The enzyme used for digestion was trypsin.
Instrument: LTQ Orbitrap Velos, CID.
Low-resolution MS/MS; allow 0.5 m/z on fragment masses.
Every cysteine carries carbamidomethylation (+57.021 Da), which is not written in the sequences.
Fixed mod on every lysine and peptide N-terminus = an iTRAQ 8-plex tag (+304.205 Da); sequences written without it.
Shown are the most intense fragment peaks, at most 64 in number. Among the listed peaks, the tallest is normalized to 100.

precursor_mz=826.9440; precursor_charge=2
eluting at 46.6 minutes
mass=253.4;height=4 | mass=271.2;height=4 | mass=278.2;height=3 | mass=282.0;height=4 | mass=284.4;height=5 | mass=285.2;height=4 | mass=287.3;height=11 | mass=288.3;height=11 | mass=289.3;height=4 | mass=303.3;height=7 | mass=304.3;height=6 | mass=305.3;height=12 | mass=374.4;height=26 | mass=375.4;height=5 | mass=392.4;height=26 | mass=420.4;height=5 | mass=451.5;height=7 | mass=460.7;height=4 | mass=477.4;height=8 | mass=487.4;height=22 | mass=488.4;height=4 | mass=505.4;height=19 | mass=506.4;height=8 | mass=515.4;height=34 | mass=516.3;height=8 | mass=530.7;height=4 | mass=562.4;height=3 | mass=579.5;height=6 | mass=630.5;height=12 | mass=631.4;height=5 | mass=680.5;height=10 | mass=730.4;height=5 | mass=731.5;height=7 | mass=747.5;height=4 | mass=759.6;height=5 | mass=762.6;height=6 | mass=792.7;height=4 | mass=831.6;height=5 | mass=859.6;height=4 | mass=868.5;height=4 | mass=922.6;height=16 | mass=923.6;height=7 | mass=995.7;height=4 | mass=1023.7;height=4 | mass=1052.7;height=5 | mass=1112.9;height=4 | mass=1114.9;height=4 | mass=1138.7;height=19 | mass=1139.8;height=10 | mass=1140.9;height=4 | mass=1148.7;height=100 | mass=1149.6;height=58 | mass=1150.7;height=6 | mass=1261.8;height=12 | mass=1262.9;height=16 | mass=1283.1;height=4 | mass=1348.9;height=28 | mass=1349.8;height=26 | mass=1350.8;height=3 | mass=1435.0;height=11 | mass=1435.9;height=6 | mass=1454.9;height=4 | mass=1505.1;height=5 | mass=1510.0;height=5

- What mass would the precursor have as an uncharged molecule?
  Neutral mass: 1651.873 Da; formula: (m/z − 1.00728) × 2.

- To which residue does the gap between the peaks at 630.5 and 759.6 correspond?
  They sit 129.1 apart, and that matches glutamate (E) (residue mass 129.0).

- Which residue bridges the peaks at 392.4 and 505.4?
  The spacing comes out at 113.0. That corresponds to leucine or isoleucine (L/I), residue mass 113.1.

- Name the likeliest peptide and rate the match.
    SIPEYEDINLR | 99%

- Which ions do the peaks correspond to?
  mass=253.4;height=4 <?> | mass=271.2;height=4 <y2-NH3> | mass=278.2;height=3 <?> | mass=282.0;height=4 <?> | mass=284.4;height=5 <?> | mass=285.2;height=4 <?> | mass=287.3;height=11 <?> | mass=288.3;height=11 <y2> | mass=289.3;height=4 <?> | mass=303.3;height=7 <?> | mass=304.3;height=6 <?> | mass=305.3;height=12 <?> | mass=374.4;height=26 <?> | mass=375.4;height=5 <?> | mass=392.4;height=26 <b1> | mass=420.4;height=5 <?> | mass=451.5;height=7 <?> | mass=460.7;height=4 <?> | mass=477.4;height=8 <a2> | mass=487.4;height=22 <b2-H2O> | mass=488.4;height=4 <?> | mass=505.4;height=19 <b2> | mass=506.4;height=8 <b2 iso1> | mass=515.4;height=34 <y4> | mass=516.3;height=8 <y4 iso1> | mass=530.7;height=4 <?> | mass=562.4;height=3 <?> | mass=579.5;height=6 <?> | mass=630.5;height=12 <y5> | mass=631.4;height=5 <?> | mass=680.5;height=10 <?> | mass=730.4;height=5 <?> | mass=731.5;height=7 <b4> | mass=747.5;height=4 <?> | mass=759.6;height=5 <y6> | mass=762.6;height=6 <?> | mass=792.7;height=4 <?> | mass=831.6;height=5 <?> | mass=859.6;height=4 <?> | mass=868.5;height=4 <?> | mass=922.6;height=16 <y7> | mass=923.6;height=7 <y7 iso1> | mass=995.7;height=4 <a6> | mass=1023.7;height=4 <b6> | mass=1052.7;height=5 <?> | mass=1112.9;height=4 <?> | mass=1114.9;height=4 <?> | mass=1138.7;height=19 <b7> | mass=1139.8;height=10 <b7 iso1> | mass=1140.9;height=4 <?> | mass=1148.7;height=100 <y9> | mass=1149.6;height=58 <y9 iso1> | mass=1150.7;height=6 <?> | mass=1261.8;height=12 <y10> | mass=1262.9;height=16 <?> | mass=1283.1;height=4 <?> | mass=1348.9;height=28 <b9-NH3> | mass=1349.8;height=26 <b9-NH3 iso1> | mass=1350.8;height=3 <?> | mass=1435.0;height=11 <?> | mass=1435.9;height=6 <?> | mass=1454.9;height=4 <?> | mass=1505.1;height=5 <?> | mass=1510.0;height=5 <?>

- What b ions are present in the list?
  b1, b2, b4, b6 and b7.

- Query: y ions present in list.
  y2, y4, y5, y6, y7, y9 and y10.

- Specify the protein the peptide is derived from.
  Holocarboxylase synthetase (Hlcs, D4AA38, Rattus norvegicus), residues 708 to 718.

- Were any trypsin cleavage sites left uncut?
  None present.